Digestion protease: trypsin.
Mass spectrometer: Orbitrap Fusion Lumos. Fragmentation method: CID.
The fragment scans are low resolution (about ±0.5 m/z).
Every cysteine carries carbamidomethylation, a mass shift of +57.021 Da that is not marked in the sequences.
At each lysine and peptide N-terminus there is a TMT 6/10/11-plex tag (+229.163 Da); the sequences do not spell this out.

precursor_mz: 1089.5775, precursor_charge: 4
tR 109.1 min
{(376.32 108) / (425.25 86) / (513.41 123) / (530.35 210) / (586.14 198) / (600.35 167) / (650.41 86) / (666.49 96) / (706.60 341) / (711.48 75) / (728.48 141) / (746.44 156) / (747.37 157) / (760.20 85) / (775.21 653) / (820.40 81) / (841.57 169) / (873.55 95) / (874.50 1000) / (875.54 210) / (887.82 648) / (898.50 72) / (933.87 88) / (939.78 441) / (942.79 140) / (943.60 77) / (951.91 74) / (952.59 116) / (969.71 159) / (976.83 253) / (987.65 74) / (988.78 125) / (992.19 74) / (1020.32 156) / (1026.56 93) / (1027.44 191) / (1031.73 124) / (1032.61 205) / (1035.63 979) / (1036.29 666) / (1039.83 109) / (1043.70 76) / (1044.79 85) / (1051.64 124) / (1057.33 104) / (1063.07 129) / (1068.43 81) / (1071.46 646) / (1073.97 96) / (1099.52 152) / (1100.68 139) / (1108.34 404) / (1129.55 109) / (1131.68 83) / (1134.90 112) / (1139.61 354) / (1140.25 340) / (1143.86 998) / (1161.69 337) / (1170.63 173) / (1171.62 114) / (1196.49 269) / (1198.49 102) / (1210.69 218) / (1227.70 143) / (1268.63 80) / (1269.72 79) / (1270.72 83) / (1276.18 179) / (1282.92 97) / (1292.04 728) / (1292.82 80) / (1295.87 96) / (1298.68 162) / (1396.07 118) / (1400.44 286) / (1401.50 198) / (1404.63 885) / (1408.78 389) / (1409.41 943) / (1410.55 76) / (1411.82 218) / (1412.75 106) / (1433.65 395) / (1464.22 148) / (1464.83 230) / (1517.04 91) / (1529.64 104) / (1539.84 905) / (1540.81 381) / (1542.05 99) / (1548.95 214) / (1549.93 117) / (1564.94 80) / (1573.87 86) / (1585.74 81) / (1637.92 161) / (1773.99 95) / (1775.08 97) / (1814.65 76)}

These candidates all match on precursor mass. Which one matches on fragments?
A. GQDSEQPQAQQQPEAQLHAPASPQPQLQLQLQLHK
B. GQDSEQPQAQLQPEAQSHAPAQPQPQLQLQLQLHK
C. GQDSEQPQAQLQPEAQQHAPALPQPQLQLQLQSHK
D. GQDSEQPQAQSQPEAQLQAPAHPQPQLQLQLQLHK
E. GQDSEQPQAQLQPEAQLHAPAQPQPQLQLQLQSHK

E, i.e. GQDSEQPQAQLQPEAQLHAPAQPQPQLQLQLQSHK. b and y ions matched in the spectrum: 20 for A, 21 for B, 34 for C, 15 for D and 40 for E.

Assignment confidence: 99%
Explained peaks: y(1) = 376.32; y(2) = 513.41; b(3) = 530.35; y(3) = 600.35; b(11)++ = 706.60; y(4)-NH3 = 711.48; y(4) = 728.48; b(5) = 746.44; y(11)++ = 775.21; y(5) = 841.57; b(6) = 874.50; b(6) 13C = 875.54; y(13)++ = 887.82; y(23)+++ = 939.78; y(14)++ = 951.91; y(6)-NH3 = 952.59; y(6) = 969.71; y(16)++ = 1035.63; b(17)++ = 1039.83; y(17)++ = 1071.46; b(8) = 1099.52; b(18)++ = 1108.34; y(18)++ = 1139.61; b(19)++ = 1143.86; y(29)+++ = 1161.69; b(9) = 1170.63; b(9) 13C = 1171.62; y(19)++ = 1196.49; y(8) = 1210.69; b(21)++ = 1227.70; y(32)+++ = 1276.18; b(22)-H2O++ = 1282.92; b(22)++ = 1292.04; y(21)++ = 1295.87; b(10) = 1298.68; b(24)++ = 1404.63; y(23)++ = 1408.78; b(11) = 1411.82; b(11) 13C = 1412.75; b(26)++ = 1517.04; y(25)++ = 1529.64; b(12) = 1539.84; b(12) 13C = 1540.81; y(11) = 1548.95; y(11) 13C = 1549.93; y(13) = 1773.99; y(13) 13C = 1775.08; b(31)++ = 1814.65